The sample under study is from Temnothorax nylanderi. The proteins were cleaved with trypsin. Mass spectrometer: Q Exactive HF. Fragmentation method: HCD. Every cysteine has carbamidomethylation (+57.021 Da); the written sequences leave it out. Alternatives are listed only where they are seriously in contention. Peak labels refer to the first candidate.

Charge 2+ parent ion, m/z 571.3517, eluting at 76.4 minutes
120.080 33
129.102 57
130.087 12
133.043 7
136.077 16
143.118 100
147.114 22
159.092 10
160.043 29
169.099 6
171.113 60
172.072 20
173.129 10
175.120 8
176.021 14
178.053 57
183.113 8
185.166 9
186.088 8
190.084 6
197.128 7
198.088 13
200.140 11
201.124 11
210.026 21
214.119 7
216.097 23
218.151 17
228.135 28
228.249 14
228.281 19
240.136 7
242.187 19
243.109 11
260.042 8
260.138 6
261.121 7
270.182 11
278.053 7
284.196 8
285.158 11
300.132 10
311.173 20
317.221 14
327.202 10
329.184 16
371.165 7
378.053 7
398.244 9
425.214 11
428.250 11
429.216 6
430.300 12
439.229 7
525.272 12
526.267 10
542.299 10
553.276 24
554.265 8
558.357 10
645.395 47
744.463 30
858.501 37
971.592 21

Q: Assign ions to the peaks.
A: 129.102 -> y_1-H2O; 130.087 -> y_1-NH3; 143.118 -> a_2; 147.114 -> y_1; 171.113 -> b_2; 200.140 -> y_2-H2O; 201.124 -> y_2-NH3; 218.151 -> y_2; 284.196 -> b_3; 311.173 -> int SQI-H2O; 317.221 -> y_3; 327.202 -> int VLN; 329.184 -> int SQI; 398.244 -> b_4; 428.250 -> int VSQI; 430.300 -> y_4; 558.357 -> y_5; 645.395 -> y_6; 744.463 -> y_7; 858.501 -> y_8; 971.592 -> y_9

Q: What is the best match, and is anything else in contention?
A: {"AVLNVSQIVAK": "99%"}